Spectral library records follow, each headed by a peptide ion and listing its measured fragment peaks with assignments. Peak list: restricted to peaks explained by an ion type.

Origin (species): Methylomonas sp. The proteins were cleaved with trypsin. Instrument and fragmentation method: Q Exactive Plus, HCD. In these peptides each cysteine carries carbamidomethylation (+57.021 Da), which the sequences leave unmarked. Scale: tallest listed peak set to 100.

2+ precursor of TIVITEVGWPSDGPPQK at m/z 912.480
m/z 101.072 (I 10) <immonium Q>
m/z 129.102 (I 12) <y1-H2O>
m/z 130.086 (I 8) <y1-NH3>
m/z 147.113 (I 10) <y1>
m/z 159.092 (I 32) <immonium W>
m/z 185.092 (I 6) <int PS>
m/z 185.165 (I 8) <int IV-CO>
m/z 187.144 (I 35) <a2>
m/z 197.129 (I 8) <b2-H2O>
m/z 213.160 (I 10) <int IV>
m/z 215.139 (I 74) <b2>
m/z 231.098 (I 8) <int TE>
m/z 270.108 (I 7) <int DGP>
m/z 296.196 (I 12) <b3-H2O>
m/z 314.207 (I 53) <b3>
m/z 330.168 (I 7) <int TEV>
m/z 372.226 (I 8) <y3>
m/z 427.291 (I 7) <b4>
m/z 443.250 (I 9) <int VITE>
m/z 469.277 (I 29) <y4>
m/z 526.297 (I 84) <y5>
m/z 623.316 (I 6) <y6-H2O>
m/z 639.370 (I 8) <b6-H2O>
m/z 641.324 (I 9) <y6>
m/z 728.355 (I 7) <y7>
m/z 807.397 (I 12) <y8-H2O>
m/z 825.410 (I 100) <y8>
m/z 1011.492 (I 18) <y9>
m/z 1068.511 (I 40) <y10>
m/z 1167.579 (I 19) <y11>
m/z 1296.620 (I 6) <y12>
m/z 1397.671 (I 15) <y13>
Certainty: 99%

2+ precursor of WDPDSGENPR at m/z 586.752
m/z 102.056 (I 26) <immonium E>
m/z 112.087 (I 17) <immonium R-NH3>
m/z 158.092 (I 15) <y1-NH3>
m/z 159.092 (I 37) <immonium W>
m/z 175.119 (I 100) <y1>
m/z 255.145 (I 21) <y2-NH3>
m/z 272.172 (I 18) <y2>
m/z 386.214 (I 17) <y3>
m/z 436.200 (I 22) <y8++>
m/z 572.282 (I 19) <y5>
m/z 659.310 (I 97) <y6>
m/z 774.338 (I 63) <y7>
m/z 871.390 (I 91) <y8>
m/z 986.422 (I 12) <y9>
Certainty: 99%

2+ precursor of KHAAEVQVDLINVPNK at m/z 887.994
m/z 101.072 (I 12) <immonium Q>
m/z 110.072 (I 19) <immonium H>
m/z 129.103 (I 23) <y1-H2O>
m/z 130.087 (I 7) <y1-NH3>
m/z 147.113 (I 10) <y1>
m/z 201.087 (I 11) <int AE>
m/z 209.104 (I 13) <int HA>
m/z 212.103 (I 26) <int PN>
m/z 228.135 (I 7) <int VQ>
m/z 244.130 (I 6) <y2-NH3>
m/z 261.156 (I 31) <y2>
m/z 266.162 (I 16) <b2>
m/z 311.172 (I 9) <int NVP>
m/z 337.198 (I 10) <b3>
m/z 340.198 (I 9) <y3-H2O>
m/z 341.181 (I 14) <y3-NH3>
m/z 343.161 (I 6) <int QVD>
m/z 358.209 (I 100) <y3>
m/z 457.279 (I 10) <y4>
m/z 489.753 (I 10) <b9++>
m/z 537.279 (I 7) <b5>
m/z 546.298 (I 10) <b10++>
m/z 571.324 (I 10) <y5>
m/z 636.347 (I 12) <b6>
m/z 764.409 (I 7) <b7>
m/z 823.949 (I 8) <y15++>
m/z 863.473 (I 9) <b8>
m/z 978.501 (I 13) <b9>
m/z 1091.587 (I 12) <b10>
m/z 1204.670 (I 10) <b11>
m/z 1318.713 (I 11) <b12>
m/z 1417.779 (I 19) <b13>
m/z 1438.782 (I 6) <y13>
m/z 1509.830 (I 9) <y14>
Certainty: 99%

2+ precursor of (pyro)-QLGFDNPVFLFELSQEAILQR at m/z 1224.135
m/z 120.081 (I 87) <immonium F>
m/z 175.119 (I 53) <y1>
m/z 177.101 (I 22) <int GF-CO>
m/z 197.129 (I 22) <a2>
m/z 205.097 (I 16) <int GF>
m/z 230.077 (I 6) <int DN>
m/z 261.160 (I 7) <int FL>
m/z 263.104 (I 8) <int FD>
m/z 286.151 (I 7) <y2-NH3>
m/z 303.177 (I 37) <y2>
m/z 311.172 (I 12) <int NPV>
m/z 320.123 (I 25) <int GFD>
m/z 344.196 (I 28) <int PVF>
m/z 377.145 (I 12) <int FDN>
m/z 399.236 (I 6) <y3-NH3>
m/z 401.218 (I 44) <a4>
m/z 416.261 (I 97) <y3>
m/z 429.213 (I 49) <b4>
m/z 434.167 (I 27) <int GFDN>
m/z 457.281 (I 13) <int PVFL>
m/z 529.345 (I 28) <y4>
m/z 544.240 (I 43) <b5>
m/z 600.383 (I 42) <y5>
m/z 630.286 (I 10) <a6>
m/z 640.277 (I 19) <b6-H2O>
m/z 641.259 (I 23) <b6-NH3>
m/z 658.283 (I 100) <b6>
m/z 729.427 (I 22) <y6>
m/z 733.390 (I 8) <int PVFLFE>
m/z 738.308 (I 13) <b7-NH3>
m/z 755.336 (I 28) <b7>
m/z 826.411 (I 17) <a8>
m/z 836.395 (I 8) <b8-H2O>
m/z 837.380 (I 24) <b8-NH3>
m/z 854.403 (I 37) <b8>
m/z 857.489 (I 19) <y7>
m/z 944.515 (I 67) <y8>
m/z 984.444 (I 7) <b9-NH3>
m/z 1001.475 (I 15) <b9>
m/z 1057.600 (I 39) <y9>
m/z 1186.643 (I 57) <y10>
m/z 1333.711 (I 85) <y11>
m/z 1446.795 (I 59) <y12>
m/z 1593.864 (I 49) <y13>
m/z 1594.865 (I 60) <y13 M+1>
m/z 1789.989 (I 19) <y15>
Certainty: 99%